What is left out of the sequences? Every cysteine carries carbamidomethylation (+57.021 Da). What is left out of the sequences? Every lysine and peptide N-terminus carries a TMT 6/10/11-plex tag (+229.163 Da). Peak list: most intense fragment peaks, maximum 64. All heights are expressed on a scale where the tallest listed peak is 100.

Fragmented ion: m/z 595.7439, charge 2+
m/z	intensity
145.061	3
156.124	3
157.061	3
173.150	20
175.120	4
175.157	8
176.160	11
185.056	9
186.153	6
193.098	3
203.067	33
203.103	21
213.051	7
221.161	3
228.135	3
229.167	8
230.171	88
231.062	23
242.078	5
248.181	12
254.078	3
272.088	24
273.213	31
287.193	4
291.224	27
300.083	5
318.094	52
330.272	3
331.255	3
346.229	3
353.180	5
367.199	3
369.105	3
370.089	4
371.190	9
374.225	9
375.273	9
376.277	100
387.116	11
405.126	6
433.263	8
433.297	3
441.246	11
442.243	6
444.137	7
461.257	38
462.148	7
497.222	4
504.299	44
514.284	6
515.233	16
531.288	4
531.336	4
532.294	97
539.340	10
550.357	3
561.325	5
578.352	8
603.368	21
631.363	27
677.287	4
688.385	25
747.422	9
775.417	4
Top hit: GSSAVGSDS[Phospho]D 99%
PTMs: phosphorylation on S9 | Elemental formula: C40[13C]4H73N11[15N]O24P | Monoisotopic mass: 1189.4703 Da | Error: +2.5 ppm | Explained intensity: 51% | Bond coverage: 7 of 9 | Protein's organism: Mus musculus | Precursor neutral mass: 1189.473 Da | Order not shown by the fragments: D8-D10
What each peak is: 203.067 [y2-H3PO4] | 228.135 [internal-AVG] | 230.171 [whole tag] | 287.193 [b1] | 318.094 [y3-H3PO4] | 346.229 [a2] | 374.225 [b2] | 405.126 [y4-H3PO4] | 433.263 [a3] | 461.257 [b3] | 462.148 [y5-H3PO4] | 504.299 [a4] | 514.284 [b4-H2O] | 532.294 [b4] | 603.368 [a5] | 631.363 [b5] | 688.385 [b6] | 747.422 [a7] | 775.417 [b7]

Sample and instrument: Taxon: Mus musculus. Sample conditions: strain: C57BL/6J; material: pancreatic islets.